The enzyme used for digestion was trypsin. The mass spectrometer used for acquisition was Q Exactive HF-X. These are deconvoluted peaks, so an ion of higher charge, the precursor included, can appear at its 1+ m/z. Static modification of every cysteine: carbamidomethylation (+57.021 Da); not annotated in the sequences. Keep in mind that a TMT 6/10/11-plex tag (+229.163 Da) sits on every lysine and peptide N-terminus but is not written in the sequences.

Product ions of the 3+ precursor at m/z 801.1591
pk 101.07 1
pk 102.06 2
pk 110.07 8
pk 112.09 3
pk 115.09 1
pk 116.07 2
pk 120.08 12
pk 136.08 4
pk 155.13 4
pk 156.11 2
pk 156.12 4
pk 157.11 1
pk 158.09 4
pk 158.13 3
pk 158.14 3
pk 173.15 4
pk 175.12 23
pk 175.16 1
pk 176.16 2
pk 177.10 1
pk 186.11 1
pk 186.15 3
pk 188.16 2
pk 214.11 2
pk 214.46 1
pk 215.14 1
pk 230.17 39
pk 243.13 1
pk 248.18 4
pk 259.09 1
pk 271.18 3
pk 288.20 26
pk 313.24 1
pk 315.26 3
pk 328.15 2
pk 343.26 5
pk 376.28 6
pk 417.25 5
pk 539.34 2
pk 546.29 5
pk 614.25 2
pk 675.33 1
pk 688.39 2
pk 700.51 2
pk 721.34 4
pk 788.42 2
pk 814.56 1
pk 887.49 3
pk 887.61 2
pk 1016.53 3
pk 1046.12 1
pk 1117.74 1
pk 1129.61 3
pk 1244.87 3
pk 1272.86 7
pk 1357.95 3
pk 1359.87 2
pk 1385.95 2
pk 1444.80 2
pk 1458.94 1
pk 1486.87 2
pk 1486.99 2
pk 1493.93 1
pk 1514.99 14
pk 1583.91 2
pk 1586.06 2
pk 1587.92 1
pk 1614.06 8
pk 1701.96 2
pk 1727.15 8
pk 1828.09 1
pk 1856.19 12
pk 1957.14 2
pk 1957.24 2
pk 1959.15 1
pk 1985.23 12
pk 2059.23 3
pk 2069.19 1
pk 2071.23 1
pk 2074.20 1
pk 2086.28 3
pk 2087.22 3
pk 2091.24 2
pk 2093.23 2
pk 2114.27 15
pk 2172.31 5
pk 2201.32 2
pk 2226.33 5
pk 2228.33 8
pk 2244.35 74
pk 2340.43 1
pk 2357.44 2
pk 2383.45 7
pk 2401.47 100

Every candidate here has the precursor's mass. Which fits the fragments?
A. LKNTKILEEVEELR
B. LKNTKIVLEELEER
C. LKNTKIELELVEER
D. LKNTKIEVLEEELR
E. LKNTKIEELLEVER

Final answer: D, LKNTKIEVLEEELR. Matching the b and y ions to the spectrum gives 18 for A, 16 for B, 14 for C, 24 for D and 14 for E.

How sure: 99%
Fragment matches: 2401.47 = parent, 230.17 = tag ion, 288.20 = y2, 175.12 = y1, 2114.27 = b12, 1514.99 = b7, 1856.19 = b10, 1985.23 = b11, 1727.15 = b9, 1614.06 = b8, 1272.86 = b5, 546.29 = y4, 343.26 = b1, 417.25 = y3, 158.09 = y1-NH3, 887.49 = y7, 2086.28 = a12, 315.26 = a1, 2059.23 = y13, 1244.87 = a5, 271.18 = y2-NH3, 1016.53 = y8, 1357.95 = a6, 112.09 = R-NH3 immonium, 1129.61 = y9, 1385.95 = b6, 102.06 = E immonium, 1586.06 = a8, 788.42 = y6, 1957.24 = a11, 1486.87 = y10, 700.51 = b2, 1701.96 = y12, 1486.99 = a7, 675.33 = y5, 1587.92 = y11, 157.11 = y1-H2O, 814.56 = b3